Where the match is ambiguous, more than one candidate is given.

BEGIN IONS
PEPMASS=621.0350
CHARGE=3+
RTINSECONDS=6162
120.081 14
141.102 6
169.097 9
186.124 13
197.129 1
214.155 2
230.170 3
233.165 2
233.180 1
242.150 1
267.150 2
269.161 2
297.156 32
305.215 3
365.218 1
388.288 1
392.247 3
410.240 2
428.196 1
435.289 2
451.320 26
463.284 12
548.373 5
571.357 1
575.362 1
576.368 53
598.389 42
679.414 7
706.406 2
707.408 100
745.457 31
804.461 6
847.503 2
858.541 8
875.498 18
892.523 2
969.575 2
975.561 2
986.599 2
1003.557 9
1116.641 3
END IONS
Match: (tmtpro)-SALMPAQLFFK(tmtpro) 99%
Mods: a TMTpro tag on the N-terminus and a TMTpro tag on K11; Molecular formula: C76[13C]14H143N15[15N]4O20S; Theoretical neutral mass: 1860.0829 Da; Mass error: +0.2 ppm; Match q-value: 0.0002; Precursor neutral mass: 1860.083 Da
Matched peaks: immonium F (120.081), int(PA-28) (141.102), int(PA) (169.097), int(QL-28) (214.155), int(QL) (242.150), int(PAQ) (297.156), intact tag (305.215), b1 (392.247), int(PAQL) (410.240), int(MPAQ) (428.196), a2 (435.289), y1 (451.320), b2 (463.284), a3 (548.373), b3 (576.368), y2 (598.389), a4 (679.414), b4 (707.408), y3 (745.457), b5 (804.461), a6 (847.503), y4 (858.541), b6 (875.498), y5-17 (969.575), a7 (975.561), y5 (986.599), b7 (1003.557), b8 (1116.641)

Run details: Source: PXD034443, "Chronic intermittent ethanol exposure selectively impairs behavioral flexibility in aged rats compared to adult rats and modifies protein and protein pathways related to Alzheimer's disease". The analysed material came from Rattus norvegicus. Conditions of this sample: material: hippocampus; time: young adult (8 weeks old at start); tmt mix: ethanol gavage and water gavage rats; fraction: 3. The digesting enzyme was trypsin. Spectra were acquired on Q Exactive HF.